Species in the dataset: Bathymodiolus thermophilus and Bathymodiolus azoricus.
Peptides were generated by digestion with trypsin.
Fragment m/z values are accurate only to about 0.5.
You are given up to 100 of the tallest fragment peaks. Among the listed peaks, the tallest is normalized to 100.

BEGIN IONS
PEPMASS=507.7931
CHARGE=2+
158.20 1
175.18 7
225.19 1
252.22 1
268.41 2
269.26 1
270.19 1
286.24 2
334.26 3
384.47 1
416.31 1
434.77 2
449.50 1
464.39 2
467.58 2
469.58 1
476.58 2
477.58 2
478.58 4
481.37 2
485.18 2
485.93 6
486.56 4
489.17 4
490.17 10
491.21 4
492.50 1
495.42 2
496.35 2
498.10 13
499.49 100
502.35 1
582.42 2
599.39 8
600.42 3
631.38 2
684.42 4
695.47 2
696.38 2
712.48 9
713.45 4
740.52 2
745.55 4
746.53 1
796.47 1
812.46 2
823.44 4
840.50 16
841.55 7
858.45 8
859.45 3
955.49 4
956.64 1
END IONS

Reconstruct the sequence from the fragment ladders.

The precursor at m/z 507.7931, charge 2+, has a neutral mass of 1013.572 Da.

Beginning at water plus a proton (19.018), read the y ions from the C-terminus:
y1 175.18: +156.16 = R
y? 745.55: +570.37 = unidentified residues
y? 858.45: +112.90 = L/I
Delta (MH+ - last y): 156.13 = R

b ladder (N-terminus first), start = proton (1.007):
b? 599.39: +598.38 = unidentified residues
b? 712.48: +113.09 = L/I
b? 840.50: +128.02 = K/Q
Final b -> MH+ less water: 156.07 = R

b 599.39 plus y 745.55 differs from the neutral mass plus two protons by 329.35 = unidentified residues

These steps get as far as RL(329.35 Da)L(K/Q)R, leaving the gaps open. I and L are not distinguished.

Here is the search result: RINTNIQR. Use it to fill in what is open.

The gap of 329.35 is NTN, calculated 329.134.
Peptide mass: 1013.573 Da (calculated).

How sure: 99%
Fragment annotation: [(175.18, "y1"), (286.24, "y2-NH3"), (582.42, "b5-NH3"), (599.39, "b5"), (600.42, "b5 isotope"), (684.42, "a6"), (712.48, "b6"), (713.45, "b6 isotope"), (745.55, "y6"), (746.53, "y6 isotope"), (812.46, "a7"), (823.44, "b7-NH3"), (840.50, "b7"), (858.45, "y7"), (859.45, "y7 isotope")]